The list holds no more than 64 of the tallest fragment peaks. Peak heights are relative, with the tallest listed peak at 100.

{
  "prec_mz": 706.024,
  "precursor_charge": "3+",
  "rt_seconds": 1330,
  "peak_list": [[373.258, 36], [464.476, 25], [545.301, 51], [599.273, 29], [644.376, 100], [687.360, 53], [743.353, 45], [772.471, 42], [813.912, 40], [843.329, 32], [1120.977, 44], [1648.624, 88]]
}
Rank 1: KYQAHDPDNQFKVGDVVR - 90%
Modified residues: none
Calculated monoisotopic mass: 2115.0498 Da
Intensity explained: 61%
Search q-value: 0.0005
Ions assigned:
373.258,y3
545.301,y5
644.376,y6
772.471,y7
687.360,y12++
743.353,b6
599.273,b10++

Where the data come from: Biological source: Arabidopsis thaliana. Strep-Tactin XT affinity purification, SDS-PAGE, 6 gel slices per lane, in-gel trypsin digestion, nanoLC C18 100 min gradient, Q Exactive data-dependent MS/MS. Sample details: material: rosette leaf, StrepTactin affinity eluate. The protease here was trypsin. Instrument | Q Exactive.